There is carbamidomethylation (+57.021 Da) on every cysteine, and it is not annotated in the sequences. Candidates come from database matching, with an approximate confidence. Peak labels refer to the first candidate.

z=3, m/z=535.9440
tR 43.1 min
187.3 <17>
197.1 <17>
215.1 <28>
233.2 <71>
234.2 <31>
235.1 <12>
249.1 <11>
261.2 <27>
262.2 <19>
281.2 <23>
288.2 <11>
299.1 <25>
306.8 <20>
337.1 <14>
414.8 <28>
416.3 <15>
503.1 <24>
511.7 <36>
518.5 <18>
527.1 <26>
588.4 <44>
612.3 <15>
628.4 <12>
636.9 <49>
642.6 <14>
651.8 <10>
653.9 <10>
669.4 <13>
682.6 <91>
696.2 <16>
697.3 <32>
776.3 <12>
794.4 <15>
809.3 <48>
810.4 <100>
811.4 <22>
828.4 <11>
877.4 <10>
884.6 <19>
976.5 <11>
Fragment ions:
| m/z | ion |
|---|---|
| 215.1 | a2 |
| 288.2 | y2 |
| 306.8 | y5²⁺ |
| 416.3 | y3 |
| 511.7 | y10²⁺ |
| 588.4 | y12²⁺ |
| 612.3 | y5 |
| 653.9 | y13²⁺ |
| 669.4 | y6 |
| 682.6 | y14²⁺ |
| 884.6 | y9 |
| 976.5 | b11-H2O |
What it could be:
1. ELGMGPHGSAGPVQLR - very high, 99%
Elemental formula: C68H112N22O21S | Monoisotopic mass: 1604.8093 Da | Error: +0.5 ppm | Bonds covered: 9 of 15 | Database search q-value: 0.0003 | Protein: Proteasome subunit beta type-1 (Psmb1, O09061) | Position in protein: 13-28 | Taxon: Mus musculus | Measured neutral mass: 1604.810 Da | Residues the ladder does not order: E1-L2, G5-P6, G8-A10, P12-V13, L15-R16

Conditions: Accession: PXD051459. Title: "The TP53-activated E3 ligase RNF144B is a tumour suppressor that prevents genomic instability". Sample organism: Mus musculus. The sample: material: oncogene-expressing (E1A, HRas G12V) mouse embryonic fibroblasts; genotype: Rnf144b knockdown (shRNA); medium: DMEM with 10% FBS. Protease: trypsin. Instrument: Orbitrap Eclipse (fragmentation by HCD). Fragments were measured at unit resolution, so match them within 0.5 m/z.